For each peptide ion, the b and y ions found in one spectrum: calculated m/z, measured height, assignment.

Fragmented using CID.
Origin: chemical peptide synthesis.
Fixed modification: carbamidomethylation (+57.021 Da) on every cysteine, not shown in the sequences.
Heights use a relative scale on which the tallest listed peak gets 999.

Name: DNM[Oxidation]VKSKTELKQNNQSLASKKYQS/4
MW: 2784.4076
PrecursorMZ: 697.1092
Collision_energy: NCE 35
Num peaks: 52
230.08 105 b2
370.70 105 y6^2
377.11 263 b3
397.17 105 y3
406.22 210 y7^2
462.76 105 y8^2
476.18 105 b4
506.28 158 y9^2
525.27 263 y4
541.95 210 y14^3
549.61 105 b14^3
570.31 158 y10^2
579.65 368 y15^3
581.79 210 b10^2
592.30 158 b15^3
604.28 421 b5
621.31 158 b16^3
622.66 210 y16^3
627.33 210 y11^2
645.84 579 b11^2
653.36 631 y5
656.34 579 y17^3
659.00 526 b17^3
682.68 315 b18^3
684.35 421 y12^2
709.87 53 b12^2
728.05 105 y19^3
740.39 999 y6
748.38 683 y13^2
754.39 53 b20^3
766.89 158 b13^2
770.75 736 y20^3
797.09 263 b21^3
803.77 579 y21^3
811.43 946 y7
812.43 946 y14^2
819.40 263 b7
823.91 210 b14^2
851.44 368 b22^3
852.79 315 y22^3
868.97 421 y15^2
887.94 210 b15^2
890.80 105 y23^3
894.13 158 b23^3
924.51 579 y8
931.46 263 b16^2
933.49 210 y16^2
984.01 105 y17^2
988.00 53 b17^2
1011.55 263 y9
1049.49 210 b9
1162.58 53 b10

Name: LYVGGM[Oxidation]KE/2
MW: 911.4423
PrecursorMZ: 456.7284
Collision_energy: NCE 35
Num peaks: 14
148.06 30 y1
276.16 20 y2
277.15 579 b2
318.65 70 y6^2
376.22 150 b3
383.20 30 b7^2
400.19 60 y7^2
433.24 60 b4
480.21 60 y4
537.23 470 y5
636.30 999 y6
637.30 270 b6
765.40 90 b7
799.37 40 y7

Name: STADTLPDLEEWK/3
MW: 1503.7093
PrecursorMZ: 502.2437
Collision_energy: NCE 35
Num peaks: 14
189.09 50 b2
296.14 20 y4^2
333.19 50 y2
352.68 100 y5^2
458.72 999 y7^2
462.23 100 y3
476.20 20 b5
589.28 80 b6
591.28 200 y4
658.82 40 y11^2
704.36 80 y5
801.36 20 b8
819.39 90 y6
916.44 180 y7

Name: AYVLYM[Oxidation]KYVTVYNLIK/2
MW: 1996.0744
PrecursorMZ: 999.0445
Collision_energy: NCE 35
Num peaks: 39
334.18 140 b3
373.28 50 y3
447.26 120 b4
487.32 110 y4
524.76 20 b8^2
556.82 30 y9^2
574.30 140 b9^2
610.32 130 b5
620.87 30 y10^2
624.82 20 b10^2
650.39 509 y5
674.35 60 b11^2
694.39 60 y11^2
749.46 190 y6
755.89 50 b12^2
757.36 160 b6
775.92 170 y12^2
812.91 170 b13^2
832.46 330 y13^2
850.50 699 y7
869.45 649 b14^2
881.99 250 y14^2
885.45 200 b7
925.99 40 b15^2
949.57 519 y8
963.53 90 y15^2
1048.52 200 b8
1112.64 999 y9
1147.59 410 b9
1240.73 500 y10
1248.63 170 b10
1347.70 290 b11
1387.77 450 y11
1510.77 110 b12
1550.83 280 y12
1624.81 40 b13
1663.91 50 y13
1737.89 80 b14
1850.98 50 b15